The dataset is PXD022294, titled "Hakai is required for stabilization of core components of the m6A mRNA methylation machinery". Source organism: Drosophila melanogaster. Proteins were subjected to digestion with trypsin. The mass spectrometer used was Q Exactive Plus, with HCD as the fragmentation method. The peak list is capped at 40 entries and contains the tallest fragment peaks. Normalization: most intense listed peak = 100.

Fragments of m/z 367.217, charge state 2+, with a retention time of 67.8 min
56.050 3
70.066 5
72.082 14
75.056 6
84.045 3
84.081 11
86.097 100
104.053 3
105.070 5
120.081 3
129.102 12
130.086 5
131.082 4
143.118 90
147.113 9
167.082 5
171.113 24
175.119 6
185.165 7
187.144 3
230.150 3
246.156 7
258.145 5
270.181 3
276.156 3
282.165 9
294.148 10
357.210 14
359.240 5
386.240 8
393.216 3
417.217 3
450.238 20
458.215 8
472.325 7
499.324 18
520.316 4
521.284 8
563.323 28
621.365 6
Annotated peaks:
y1	147.11
y2	294.15
y3	393.22
y4	450.24
y5	563.32
y5++	282.17
b2	171.11
y1-H2O	129.10
y1-NH3	130.09
y2-CH4SO	230.15
y4-CH4SO	386.24
y5-CH4SO	499.32
a2	143.12
internal-LGV	270.18
internal-LGVM(+15.99)	417.22
V immonium	72.08
K-NH3 immonium	84.08
L/I immonium	86.10
M immonium	104.05
Sequence: GILGVM(+15.99)K
ID confidence: secure, 99%
Other contenders: nothing close
Modified residues: oxidation on M6; Elemental formula: C32H60N8O9S; Calculated monoisotopic mass: 732.4204 Da; Explained intensity: 76%; Protein: Leucine-rich PPR motif-containing protein, mitochondrial (bsf, Q95NR4); Residues: 231-237; Organism: Drosophila melanogaster; Measured neutral mass: 732.419 Da